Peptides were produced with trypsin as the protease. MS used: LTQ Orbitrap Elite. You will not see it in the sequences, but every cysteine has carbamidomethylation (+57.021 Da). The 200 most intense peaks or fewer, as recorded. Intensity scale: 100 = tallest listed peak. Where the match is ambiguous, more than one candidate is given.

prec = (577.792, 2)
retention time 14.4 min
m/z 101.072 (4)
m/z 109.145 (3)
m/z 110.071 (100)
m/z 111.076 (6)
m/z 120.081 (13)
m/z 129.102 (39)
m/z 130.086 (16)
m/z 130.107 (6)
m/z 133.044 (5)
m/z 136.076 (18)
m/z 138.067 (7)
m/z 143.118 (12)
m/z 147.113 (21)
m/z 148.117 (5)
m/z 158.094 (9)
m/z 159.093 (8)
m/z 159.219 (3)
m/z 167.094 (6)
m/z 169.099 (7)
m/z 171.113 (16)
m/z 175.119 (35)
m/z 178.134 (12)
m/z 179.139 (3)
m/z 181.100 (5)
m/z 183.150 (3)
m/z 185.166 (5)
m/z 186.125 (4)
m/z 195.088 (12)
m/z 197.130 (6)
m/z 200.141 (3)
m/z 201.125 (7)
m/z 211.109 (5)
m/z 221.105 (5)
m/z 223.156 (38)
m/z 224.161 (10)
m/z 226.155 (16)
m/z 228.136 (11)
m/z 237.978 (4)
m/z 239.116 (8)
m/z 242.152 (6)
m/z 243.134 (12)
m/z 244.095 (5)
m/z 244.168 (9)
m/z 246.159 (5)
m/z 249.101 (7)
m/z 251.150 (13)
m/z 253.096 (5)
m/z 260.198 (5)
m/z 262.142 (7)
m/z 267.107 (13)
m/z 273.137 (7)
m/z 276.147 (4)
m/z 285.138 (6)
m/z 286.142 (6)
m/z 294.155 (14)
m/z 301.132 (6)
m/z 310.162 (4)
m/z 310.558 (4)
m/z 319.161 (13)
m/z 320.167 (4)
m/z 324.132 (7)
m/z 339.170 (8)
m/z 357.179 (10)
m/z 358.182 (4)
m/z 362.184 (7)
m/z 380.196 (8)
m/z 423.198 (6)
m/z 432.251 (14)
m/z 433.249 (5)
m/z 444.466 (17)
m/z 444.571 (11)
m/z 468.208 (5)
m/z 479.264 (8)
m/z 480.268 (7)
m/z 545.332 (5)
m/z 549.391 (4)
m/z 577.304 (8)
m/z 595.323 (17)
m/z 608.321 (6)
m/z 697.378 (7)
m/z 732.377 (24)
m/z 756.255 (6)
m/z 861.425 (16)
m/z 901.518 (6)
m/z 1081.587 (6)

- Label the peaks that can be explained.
  110.071 imm H
111.076 imm H+i
129.102 a(2)
130.107 a(2)+i
136.076 imm Y
158.094 y(1)-NH3
175.119 y(1)
246.159 y(2)
276.147 b(3)-H2O
294.155 b(3)
324.132 internal GHE
423.198 b(4)
432.251 y(4)
595.323 y(5)
732.377 y(6)
861.425 y(7)

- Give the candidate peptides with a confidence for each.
  VGHEHYSVAR
Est. probability: 99%

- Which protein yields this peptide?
  ATP synthase subunit beta (CSKR_107118, A0A8T1MTZ3, Clonorchis sinensis), residues 407 to 416; it is shared, with other genes numbering 1.

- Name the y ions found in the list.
  y1, y2, y4, y5, y6 and y7.